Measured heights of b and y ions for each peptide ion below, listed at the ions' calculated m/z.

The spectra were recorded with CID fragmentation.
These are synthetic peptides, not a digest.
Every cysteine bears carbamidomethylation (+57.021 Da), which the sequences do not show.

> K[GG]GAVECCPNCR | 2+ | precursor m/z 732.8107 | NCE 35
x=300.1666 | ab=8 | ion=b2
x=335.1496 | ab=13 | ion=y2
x=371.2037 | ab=17 | ion=b3
x=470.2722 | ab=45 | ion=b4
x=546.2453 | ab=46 | ion=y4
x=583.2310 | ab=6 | ion=y9 2+
x=599.3148 | ab=26 | ion=b5
x=706.2759 | ab=61 | ion=y5
x=759.3454 | ab=37 | ion=b6
x=866.3066 | ab=57 | ion=y6
x=919.3760 | ab=48 | ion=b7
x=995.3492 | ab=100 | ion=y7
x=1094.4176 | ab=43 | ion=y8
x=1130.4717 | ab=6 | ion=b9
x=1165.4547 | ab=32 | ion=y9
x=1222.4762 | ab=22 | ion=y10

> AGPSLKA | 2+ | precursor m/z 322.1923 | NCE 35
x=129.0659 | ab=5 | ion=b2
x=218.1499 | ab=1 | ion=y2
x=258.1630 | ab=100 | ion=y5 2+
x=277.6685 | ab=7 | ion=b6 2+
x=286.6738 | ab=5 | ion=y6 2+
x=313.1506 | ab=16 | ion=b4
x=331.2340 | ab=2 | ion=y3
x=418.2660 | ab=3 | ion=y4
x=426.2347 | ab=3 | ion=b5
x=515.3188 | ab=10 | ion=y5
x=554.3297 | ab=4 | ion=b6
x=572.3402 | ab=3 | ion=y6

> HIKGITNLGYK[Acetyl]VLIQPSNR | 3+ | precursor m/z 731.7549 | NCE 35
x=357.6983 | ab=1 | ion=y6 2+
x=376.1939 | ab=1 | ion=y3
x=382.7243 | ab=1 | ion=b7 2+
x=414.2403 | ab=1 | ion=y7 2+
x=473.2467 | ab=52 | ion=y4
x=548.8273 | ab=3 | ion=y9 2+
x=549.3508 | ab=5 | ion=b5
x=601.3052 | ab=31 | ion=y5
x=630.3589 | ab=2 | ion=y10 2+
x=634.3615 | ab=9 | ion=b11 2+
x=650.3984 | ab=4 | ion=b6
x=658.8697 | ab=4 | ion=y11 2+
x=683.8957 | ab=28 | ion=b12 2+
x=714.3893 | ab=36 | ion=y6
x=715.4117 | ab=11 | ion=y12 2+
x=740.4377 | ab=11 | ion=b13 2+
x=764.4413 | ab=2 | ion=b7
x=772.4332 | ab=1 | ion=y13 2+
x=796.9798 | ab=46 | ion=b14 2+
x=822.9570 | ab=1 | ion=y14 2+
x=827.4734 | ab=19 | ion=y7
x=861.0091 | ab=100 | ion=b15 2+
x=877.5254 | ab=2 | ion=b8
x=908.0098 | ab=2 | ion=y16 2+
x=909.5355 | ab=3 | ion=b16 2+
x=926.5418 | ab=11 | ion=y8
x=934.5469 | ab=2 | ion=b9
x=953.0515 | ab=2 | ion=b17 2+
x=972.0573 | ab=3 | ion=y17 2+
x=1010.0729 | ab=8 | ion=b18 2+
x=1028.5994 | ab=1 | ion=y18 2+
x=1096.6473 | ab=2 | ion=y9
x=1097.6102 | ab=3 | ion=b10
x=1267.7157 | ab=1 | ion=b11
x=1316.7321 | ab=4 | ion=y11
x=1366.7842 | ab=1 | ion=b12

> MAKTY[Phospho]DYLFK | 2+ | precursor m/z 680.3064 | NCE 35
x=294.1812 | ab=17 | ion=y2
x=331.1798 | ab=5 | ion=b3
x=407.2653 | ab=4 | ion=y3
x=432.2275 | ab=4 | ion=b4
x=570.3286 | ab=60 | ion=y4
x=579.2676 | ab=100 | ion=y8 2+
x=607.2536 | ab=2 | ion=b9 2+
x=614.7861 | ab=25 | ion=y9 2+
x=685.3555 | ab=1 | ion=y5
x=790.2841 | ab=28 | ion=b6
x=928.3852 | ab=14 | ion=y6
x=953.3475 | ab=5 | ion=b7
x=1029.4329 | ab=41 | ion=y7
x=1066.4315 | ab=15 | ion=b8
x=1157.5278 | ab=5 | ion=y8
x=1213.4999 | ab=11 | ion=b9
x=1228.5649 | ab=2 | ion=y9

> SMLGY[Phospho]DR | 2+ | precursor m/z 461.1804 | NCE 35
x=175.1190 | ab=5 | ion=y1
x=219.0798 | ab=46 | ion=b2
x=290.1459 | ab=10 | ion=y2
x=332.1638 | ab=26 | ion=b3
x=352.1442 | ab=36 | ion=y5 2+
x=389.1853 | ab=3 | ion=b4
x=417.6644 | ab=8 | ion=y6 2+
x=533.1755 | ab=6 | ion=y3
x=590.1970 | ab=66 | ion=y4
x=632.2150 | ab=2 | ion=b5
x=703.2811 | ab=100 | ion=y5
x=747.2419 | ab=3 | ion=b6

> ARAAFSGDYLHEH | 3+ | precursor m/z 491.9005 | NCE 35
x=156.0768 | ab=2 | ion=y1
x=185.6135 | ab=4 | ion=b4 2+
x=211.5928 | ab=2 | ion=y3 2+
x=228.1455 | ab=2 | ion=b2
x=268.1348 | ab=23 | ion=y4 2+
x=285.1194 | ab=4 | ion=y2
x=299.1826 | ab=1 | ion=b3
x=302.6637 | ab=2 | ion=b6 2+
x=331.1745 | ab=2 | ion=b7 2+
x=349.6665 | ab=11 | ion=y5 2+
x=370.2197 | ab=7 | ion=b4
x=388.6879 | ab=3 | ion=b8 2+
x=407.1799 | ab=4 | ion=y6 2+
x=422.1783 | ab=12 | ion=y3
x=435.6907 | ab=98 | ion=y7 2+
x=470.2196 | ab=100 | ion=b9 2+
x=479.2067 | ab=8 | ion=y8 2+
x=517.2881 | ab=8 | ion=b5
x=526.7616 | ab=2 | ion=b10 2+
x=535.2623 | ab=12 | ion=y4
x=588.2595 | ab=5 | ion=y10 2+
x=595.2911 | ab=4 | ion=b11 2+
x=604.3202 | ab=5 | ion=b6
x=623.7780 | ab=2 | ion=y11 2+
x=659.8124 | ab=9 | ion=b12 2+
x=661.3416 | ab=3 | ion=b7
x=698.3256 | ab=7 | ion=y5
x=701.8286 | ab=1 | ion=y12 2+
x=776.3686 | ab=11 | ion=b8
x=813.3526 | ab=2 | ion=y6
x=870.3741 | ab=4 | ion=y7
x=939.4319 | ab=5 | ion=b9
x=1052.5160 | ab=2 | ion=b10

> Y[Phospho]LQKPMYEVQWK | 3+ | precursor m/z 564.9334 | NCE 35
x=280.6632 | ab=3 | ion=y4 2+
x=333.1921 | ab=22 | ion=y2
x=345.1845 | ab=1 | ion=y5 2+
x=355.6673 | ab=5 | ion=b5 2+
x=357.1210 | ab=39 | ion=b2
x=421.1875 | ab=3 | ion=b6 2+
x=426.7162 | ab=33 | ion=y6 2+
x=461.2507 | ab=16 | ion=y3
x=485.1796 | ab=21 | ion=b3
x=492.2364 | ab=2 | ion=y7 2+
x=502.7192 | ab=10 | ion=b7 2+
x=540.7628 | ab=34 | ion=y8 2+
x=560.3191 | ab=2 | ion=y4
x=604.8102 | ab=100 | ion=y9 2+
x=613.2745 | ab=8 | ion=b4
x=616.7747 | ab=7 | ion=b9 2+
x=668.8395 | ab=31 | ion=y10 2+
x=680.8040 | ab=8 | ion=b10 2+
x=689.3617 | ab=33 | ion=y5
x=710.3273 | ab=3 | ion=b5
x=725.3816 | ab=4 | ion=y11 2+
x=773.8436 | ab=5 | ion=b11 2+
x=841.3678 | ab=22 | ion=b6
x=852.4250 | ab=16 | ion=y6
x=983.4655 | ab=2 | ion=y7
x=1004.4311 | ab=4 | ion=b7
x=1080.5183 | ab=2 | ion=y8
x=1133.4738 | ab=4 | ion=b8

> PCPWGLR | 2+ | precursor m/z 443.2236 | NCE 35
x=175.1190 | ab=29 | ion=y1
x=258.0907 | ab=39 | ion=b2
x=288.2030 | ab=4 | ion=y2
x=314.6819 | ab=2 | ion=y5 2+
x=345.2245 | ab=2 | ion=y3
x=394.6972 | ab=9 | ion=y6 2+
x=531.3038 | ab=1 | ion=y4
x=628.3566 | ab=100 | ion=y5
x=711.3283 | ab=3 | ion=b6
x=788.3872 | ab=2 | ion=y6

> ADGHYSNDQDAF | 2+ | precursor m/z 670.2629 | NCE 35
x=237.1234 | ab=3 | ion=y2
x=244.0928 | ab=2 | ion=b3
x=352.1503 | ab=2 | ion=y3
x=381.1517 | ab=1 | ion=b4
x=430.6621 | ab=5 | ion=b8 2+
x=480.2089 | ab=4 | ion=y4
x=494.6914 | ab=2 | ion=b9 2+
x=544.2150 | ab=8 | ion=b5
x=548.7202 | ab=4 | ion=y9 2+
x=552.2049 | ab=41 | ion=b10 2+
x=577.2309 | ab=3 | ion=y10 2+
x=587.7234 | ab=100 | ion=b11 2+
x=595.2358 | ab=5 | ion=y5
x=631.2471 | ab=4 | ion=b6
x=634.7444 | ab=7 | ion=y11 2+
x=709.2787 | ab=2 | ion=y6
x=745.2900 | ab=3 | ion=b7
x=796.3108 | ab=3 | ion=y7
x=860.3170 | ab=10 | ion=b8
x=959.3741 | ab=4 | ion=y8
x=988.3755 | ab=13 | ion=b9
x=1103.4025 | ab=10 | ion=b10
x=1174.4396 | ab=9 | ion=b11

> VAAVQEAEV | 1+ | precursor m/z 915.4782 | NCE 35
x=469.2769 | ab=4 | ion=b5
x=575.2672 | ab=9 | ion=y5
x=598.3195 | ab=16 | ion=b6
x=669.3566 | ab=39 | ion=b7
x=674.3356 | ab=7 | ion=y6
x=745.3727 | ab=4 | ion=y7
x=798.3992 | ab=100 | ion=b8
x=816.4098 | ab=5 | ion=y8

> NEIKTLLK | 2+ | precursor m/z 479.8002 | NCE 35
x=147.1128 | ab=25 | ion=y1
x=243.1396 | ab=100 | ion=b4 2+
x=244.0928 | ab=14 | ion=b2
x=260.1969 | ab=35 | ion=y2
x=301.7154 | ab=1 | ion=y5 2+
x=350.2054 | ab=6 | ion=b6 2+
x=357.1768 | ab=5 | ion=b3
x=373.2809 | ab=16 | ion=y3
x=406.7475 | ab=7 | ion=b7 2+
x=422.7787 | ab=56 | ion=y7 2+
x=474.3286 | ab=64 | ion=y4
x=485.2718 | ab=7 | ion=b4
x=586.3195 | ab=4 | ion=b5
x=602.4236 | ab=8 | ion=y5
x=699.4036 | ab=15 | ion=b6
x=715.5076 | ab=4 | ion=y6
x=812.4876 | ab=51 | ion=b7
x=844.5502 | ab=5 | ion=y7